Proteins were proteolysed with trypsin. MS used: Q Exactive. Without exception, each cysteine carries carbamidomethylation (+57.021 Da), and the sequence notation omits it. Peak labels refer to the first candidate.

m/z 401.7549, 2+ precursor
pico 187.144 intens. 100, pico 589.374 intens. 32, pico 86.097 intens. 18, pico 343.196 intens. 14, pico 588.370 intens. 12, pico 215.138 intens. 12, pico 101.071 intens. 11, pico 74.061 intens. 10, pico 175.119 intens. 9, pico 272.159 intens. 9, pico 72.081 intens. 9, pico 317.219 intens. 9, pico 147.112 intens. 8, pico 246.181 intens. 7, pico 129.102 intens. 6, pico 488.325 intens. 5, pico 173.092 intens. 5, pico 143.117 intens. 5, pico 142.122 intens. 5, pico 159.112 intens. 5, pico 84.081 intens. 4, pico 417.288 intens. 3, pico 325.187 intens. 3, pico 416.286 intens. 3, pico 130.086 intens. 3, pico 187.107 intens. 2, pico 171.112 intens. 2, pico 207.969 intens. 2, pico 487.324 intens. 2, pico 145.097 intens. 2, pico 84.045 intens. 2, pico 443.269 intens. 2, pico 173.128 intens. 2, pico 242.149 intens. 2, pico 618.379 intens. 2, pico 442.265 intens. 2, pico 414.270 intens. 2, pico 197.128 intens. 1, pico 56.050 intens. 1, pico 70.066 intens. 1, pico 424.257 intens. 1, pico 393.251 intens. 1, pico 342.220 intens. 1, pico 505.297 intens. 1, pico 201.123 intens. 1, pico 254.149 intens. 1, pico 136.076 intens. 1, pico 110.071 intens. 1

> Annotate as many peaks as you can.
ion	m/z
imm V	72.081
a1+	74.061
imm K-NH3	84.081
imm L/I	86.097
y1-H2O+	129.102
y1-NH3+	130.086
AV-CO internal	143.117
TA-CO internal	145.097
y1+	147.112
AV internal	171.112
TA internal	173.092
a2+	187.144
b2-H2O+	197.128
b2+	215.138
AVA internal	242.149
y2+	246.181
TAV-H2O internal	254.149
TAV internal	272.159
y3+	317.219
TAVA internal	343.196
y4+	416.286
y5+	487.324
y6+	588.370

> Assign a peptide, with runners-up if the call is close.
TITAVAVK [confident, 99%]